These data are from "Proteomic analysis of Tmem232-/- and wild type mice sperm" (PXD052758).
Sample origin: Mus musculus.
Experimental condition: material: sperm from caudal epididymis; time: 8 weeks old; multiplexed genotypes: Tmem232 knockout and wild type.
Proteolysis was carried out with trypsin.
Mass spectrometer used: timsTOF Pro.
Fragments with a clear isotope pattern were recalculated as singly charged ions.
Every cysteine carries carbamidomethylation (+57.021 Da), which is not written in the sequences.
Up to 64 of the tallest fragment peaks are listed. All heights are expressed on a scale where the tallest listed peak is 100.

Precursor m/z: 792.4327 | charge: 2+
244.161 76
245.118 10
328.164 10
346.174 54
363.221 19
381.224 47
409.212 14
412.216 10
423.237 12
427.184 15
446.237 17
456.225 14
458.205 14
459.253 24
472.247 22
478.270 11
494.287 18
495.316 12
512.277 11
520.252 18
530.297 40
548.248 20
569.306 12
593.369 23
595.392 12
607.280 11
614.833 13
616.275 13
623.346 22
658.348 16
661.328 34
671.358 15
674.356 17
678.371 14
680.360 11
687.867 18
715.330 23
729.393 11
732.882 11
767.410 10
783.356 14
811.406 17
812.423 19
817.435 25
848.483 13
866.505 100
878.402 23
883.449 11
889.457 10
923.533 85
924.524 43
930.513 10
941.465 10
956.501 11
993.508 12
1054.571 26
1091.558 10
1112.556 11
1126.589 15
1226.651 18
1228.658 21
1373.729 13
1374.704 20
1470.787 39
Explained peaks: 244.161: y2; 381.224: y3; 593.369: y5; 866.505: y8; 923.533: y9; 1054.571: y10; 1226.651: y12; 1373.729: y13; 1470.787: y14; 459.253: b4; 530.297: b5; 661.328: b6; 817.435: b8; 848.483: y8-H2O; 678.371: y13-H2O(2+); 512.277: b5-H2O; 328.164: int PFT-H2O; 346.174: int PFT
Candidates: {"LPFTAMGVSSVIHPK": "very high, 99%"}
Modified residues: none
Source protein: Oxygen-dependent coproporphyrinogen-III oxidase, mitochondrial (Cpox, P36552)
Residues: 225-239
Protein's organism: Mus musculus
Observed mass: 1582.851 Da